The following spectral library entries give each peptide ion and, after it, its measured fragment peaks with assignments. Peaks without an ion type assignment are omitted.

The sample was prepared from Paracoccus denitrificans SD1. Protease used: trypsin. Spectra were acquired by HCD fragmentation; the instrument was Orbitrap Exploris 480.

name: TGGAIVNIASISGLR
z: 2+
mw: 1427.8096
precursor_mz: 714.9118
No.	Mass	Abund	Ion
1	159.076	62	b2
2	175.119	80	y1
3	216.098	411	b3
4	242.150	41	internal-GAI
5	259.140	209	a4
6	269.124	101	b4-H2O
7	271.177	41	y2-NH3
8	287.135	843	b4
9	299.171	65	internal-NIA
10	327.203	52	internal-IVN
11	345.224	45	y3
12	372.224	250	a5
13	382.208	110	b5-H2O
14	386.203	87	internal-NIAS
15	400.219	346	b5
16	432.256	112	y4
17	471.294	63	a6
18	481.276	60	b6-H2O
19	499.287	97	b6
20	545.341	53	y5
21	596.303	72	b7-NH3
22	632.372	245	y6
23	703.409	730	y7
24	726.416	43	b8
25	816.493	285	y8
26	930.536	946	y9
27	1029.604	1000	y10
28	1142.688	227	y11
$$$$
Probability: 99%